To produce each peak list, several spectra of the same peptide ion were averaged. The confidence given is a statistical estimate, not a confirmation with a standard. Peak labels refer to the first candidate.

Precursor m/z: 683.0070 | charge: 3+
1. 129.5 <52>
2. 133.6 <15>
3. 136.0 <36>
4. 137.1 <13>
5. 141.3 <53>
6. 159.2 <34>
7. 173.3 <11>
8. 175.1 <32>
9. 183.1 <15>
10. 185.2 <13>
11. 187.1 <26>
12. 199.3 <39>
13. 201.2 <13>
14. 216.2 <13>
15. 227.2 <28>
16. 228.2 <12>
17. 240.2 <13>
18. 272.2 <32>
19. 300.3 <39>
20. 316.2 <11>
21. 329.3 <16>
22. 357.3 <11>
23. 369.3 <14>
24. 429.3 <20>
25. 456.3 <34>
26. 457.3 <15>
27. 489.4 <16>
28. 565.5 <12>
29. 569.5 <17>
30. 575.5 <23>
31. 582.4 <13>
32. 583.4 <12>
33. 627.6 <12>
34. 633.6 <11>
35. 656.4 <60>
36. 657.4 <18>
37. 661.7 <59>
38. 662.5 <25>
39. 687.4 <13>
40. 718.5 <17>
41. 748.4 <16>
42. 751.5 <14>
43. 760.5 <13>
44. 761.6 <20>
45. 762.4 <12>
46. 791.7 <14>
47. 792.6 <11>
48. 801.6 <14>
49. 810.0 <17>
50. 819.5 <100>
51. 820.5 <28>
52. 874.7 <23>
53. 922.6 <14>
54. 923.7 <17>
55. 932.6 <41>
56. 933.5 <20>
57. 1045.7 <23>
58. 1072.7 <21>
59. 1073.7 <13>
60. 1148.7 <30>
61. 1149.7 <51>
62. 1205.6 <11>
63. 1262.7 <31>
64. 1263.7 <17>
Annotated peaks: 175.1: y1 +R, 369.3: y3 +GH, 185.2: y3 2+, 456.3: y4 +S, 569.5: y5 +L, 656.4: y6 +S, 819.5: y7 +Y, 932.6: y8 +L, 1045.7: y9 +L, 1205.6: y10 +C(cam), 1262.7: y11 +G, 760.5: y13 2+ +EQ, 810.0: y14 2+ +V, 874.7: y15 2+ +E, 300.3: b2 +LW, 429.3: b3 +E, 751.5: y13-H2O 2+, 272.2: a2, 136.0: imm Y, 159.2: imm W, 820.5: y7 iso1, 933.5: y8 iso1, 1263.7: y11 iso1
Proposed peptides:
- LWEVEQGC(cam)LLYSLSGHR	0.99
PTMs: carbamidomethylation on C8
Elemental formula: C91H139N25O27S
Explained intensity: 45%
Cleavages seen: 13 of 16

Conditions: Organism of origin: Zea mays. Fragmentation type: HCD. Expect fragment mass errors of up to 0.5 m/z.